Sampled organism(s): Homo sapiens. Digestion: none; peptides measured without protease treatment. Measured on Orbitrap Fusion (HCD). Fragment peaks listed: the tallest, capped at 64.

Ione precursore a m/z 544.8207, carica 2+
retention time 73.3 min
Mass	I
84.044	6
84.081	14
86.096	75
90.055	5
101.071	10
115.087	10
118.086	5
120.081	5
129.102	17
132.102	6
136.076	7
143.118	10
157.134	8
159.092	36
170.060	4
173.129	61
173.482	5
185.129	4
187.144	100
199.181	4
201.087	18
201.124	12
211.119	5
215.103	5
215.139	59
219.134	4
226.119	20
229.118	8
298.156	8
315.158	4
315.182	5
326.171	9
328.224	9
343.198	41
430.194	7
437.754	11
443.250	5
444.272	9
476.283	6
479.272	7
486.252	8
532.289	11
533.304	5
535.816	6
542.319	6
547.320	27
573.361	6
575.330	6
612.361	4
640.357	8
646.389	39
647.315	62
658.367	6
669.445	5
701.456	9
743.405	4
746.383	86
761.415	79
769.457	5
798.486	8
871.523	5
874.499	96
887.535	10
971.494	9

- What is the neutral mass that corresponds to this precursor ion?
  1087.627 Da, found by subtracting 1.00728 from the m/z and multiplying the difference by 2.

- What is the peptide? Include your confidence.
  TLIDVARTSL
ID confidence: near certain

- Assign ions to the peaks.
  - a2, 187.144
- y8, 874.499
- y7, 761.415
- immonium L/I, 86.096
- b2, 215.139
- y6, 646.389
- y5, 547.320
- y2-H2O, 201.124
- y8(2+), 437.754
- b3, 328.224
- int(ID), 229.118
- b9(2+), 479.272
- y4, 476.283
- precursor-H2O(2+), 535.816
- b5, 542.319
- y1, 132.102
- b4, 443.250
- y6-NH3(2+), 315.182
- b7, 769.457
- int(DV), 215.103
- y7-H2O, 743.405
- y2, 219.134
Likely interfering peptide: RLFDDVPQV/2 at m/z 544.79, with y1 118.086, y3 343.198, b4 532.289, b5 647.315, b6 746.383, b8 971.494